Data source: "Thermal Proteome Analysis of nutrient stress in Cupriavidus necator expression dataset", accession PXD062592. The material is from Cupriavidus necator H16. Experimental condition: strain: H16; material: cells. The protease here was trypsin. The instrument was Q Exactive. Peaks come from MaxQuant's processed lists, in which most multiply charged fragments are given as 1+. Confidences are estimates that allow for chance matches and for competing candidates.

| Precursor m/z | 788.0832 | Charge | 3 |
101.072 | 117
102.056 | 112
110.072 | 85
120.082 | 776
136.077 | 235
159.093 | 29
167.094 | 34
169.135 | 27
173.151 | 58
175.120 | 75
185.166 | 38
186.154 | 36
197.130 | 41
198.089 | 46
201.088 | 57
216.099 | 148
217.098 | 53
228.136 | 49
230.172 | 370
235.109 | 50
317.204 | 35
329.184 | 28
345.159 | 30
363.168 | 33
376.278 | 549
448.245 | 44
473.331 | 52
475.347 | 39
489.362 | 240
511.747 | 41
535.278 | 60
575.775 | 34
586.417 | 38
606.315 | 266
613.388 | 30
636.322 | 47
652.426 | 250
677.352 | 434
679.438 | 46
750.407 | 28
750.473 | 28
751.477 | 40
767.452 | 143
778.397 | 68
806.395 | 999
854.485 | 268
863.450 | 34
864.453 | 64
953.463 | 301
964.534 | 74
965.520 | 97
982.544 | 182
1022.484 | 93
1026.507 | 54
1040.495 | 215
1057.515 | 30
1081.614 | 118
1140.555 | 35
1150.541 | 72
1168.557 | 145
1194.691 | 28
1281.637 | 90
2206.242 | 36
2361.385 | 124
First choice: (tmt)-SMSAAEFSQLVQSDYLK(tmt) - near certain, 99%
Bonds covered: 16 of 16
Source protein: Probable extra-cytoplasmic solute receptor (H16_B2439, Q0JYF3)
Protein positions: 296-312
Order taken from the database: none
Annotated peaks:
- y1, 376.278
- y2, 489.362
- y3, 652.426
- y4, 767.452
- y5, 854.485
- y6, 982.544
- y7, 1081.614
- y8, 1194.691
- b1, 317.204
- b2, 448.245
- b3, 535.278
- b4, 606.315
- b5, 677.352
- b6, 806.395
- b7, 953.463
- b8, 1040.495
- b9, 1168.557
- b10, 1281.637
- y6-H2O, 964.534
- y6-NH3, 965.520
- b8-H2O, 1022.484
- b9-H2O, 1150.541
- a6, 778.397
- a9, 1140.555
- int. SQ-H2O, 198.089
- int. AE, 201.088
- int. SQ, 216.099
- int. FS-H2O, 217.098
- int. VQ, 228.136
- int. FS, 235.109
- int. SQL, 329.184
- int. FSQ-H2O, 345.159
- int. FSQ, 363.168
- imm(Q), 101.072
- imm(E), 102.056
- imm(F), 120.082
- imm(Y), 136.077
- intact tag, 230.172